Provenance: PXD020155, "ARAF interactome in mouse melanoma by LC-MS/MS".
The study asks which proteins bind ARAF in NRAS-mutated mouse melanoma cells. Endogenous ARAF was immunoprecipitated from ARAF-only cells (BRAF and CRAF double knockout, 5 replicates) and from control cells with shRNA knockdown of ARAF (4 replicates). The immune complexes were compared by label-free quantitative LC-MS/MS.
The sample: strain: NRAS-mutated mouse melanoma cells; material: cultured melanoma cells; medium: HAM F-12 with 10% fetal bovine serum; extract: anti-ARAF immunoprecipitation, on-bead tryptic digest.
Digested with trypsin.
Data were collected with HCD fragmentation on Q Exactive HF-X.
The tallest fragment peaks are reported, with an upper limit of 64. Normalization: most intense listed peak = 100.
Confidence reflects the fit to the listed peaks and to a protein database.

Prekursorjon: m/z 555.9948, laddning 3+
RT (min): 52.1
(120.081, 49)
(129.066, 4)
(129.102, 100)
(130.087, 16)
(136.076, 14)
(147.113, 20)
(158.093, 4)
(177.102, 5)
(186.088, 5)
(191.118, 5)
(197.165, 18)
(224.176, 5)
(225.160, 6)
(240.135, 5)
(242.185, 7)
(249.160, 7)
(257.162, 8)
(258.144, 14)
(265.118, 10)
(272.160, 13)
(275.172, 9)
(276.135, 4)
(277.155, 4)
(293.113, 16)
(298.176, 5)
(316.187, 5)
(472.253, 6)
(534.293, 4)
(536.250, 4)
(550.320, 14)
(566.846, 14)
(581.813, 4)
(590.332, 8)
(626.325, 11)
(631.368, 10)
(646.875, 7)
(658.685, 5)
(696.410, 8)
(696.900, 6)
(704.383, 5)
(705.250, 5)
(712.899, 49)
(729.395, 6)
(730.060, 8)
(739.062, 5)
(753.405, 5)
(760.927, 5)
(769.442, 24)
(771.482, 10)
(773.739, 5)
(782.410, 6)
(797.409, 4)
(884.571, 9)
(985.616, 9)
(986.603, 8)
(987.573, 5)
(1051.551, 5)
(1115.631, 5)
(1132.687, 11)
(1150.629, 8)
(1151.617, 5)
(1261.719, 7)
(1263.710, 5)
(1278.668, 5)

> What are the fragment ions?
y(1)+ (147.113), y(2)+ (275.172), y(6)+ (771.482), y(7)+ (884.571), y(8)+ (985.616), y(9)+ (1132.687), y(9)++ (566.846), y(10)+ (1261.719), y(10)++ (631.368), y(11)++ (712.899), y(12)++ (769.442), b(2)+ (242.185), b(4)+ (534.293), b(6)+ (782.410), b(9)++ (590.332), b(10)++ (646.875), b(11)++ (696.410), y(1)-H2O+ (129.102), y(1)-NH3+ (130.087), y(2)-H2O+ (257.162), y(2)-NH3+ (258.144), y(11)-NH3++ (704.383), y(12)-NH3++ (760.927), b(2)-H2O+ (224.176), b(2)-NH3+ (225.160), b(9)-NH3++ (581.813), precursor-NH3+++ (550.320), int IY-CO (249.160), int YE-CO (265.118), int IY (277.155), int YE (293.113), Imm-F (120.081), Imm-Y (136.076)

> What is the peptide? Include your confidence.
KIYEFTLQRIVQK [99%]

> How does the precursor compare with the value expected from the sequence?
The calculated m/z comes out at 555.9944, for an error of +0.7 ppm.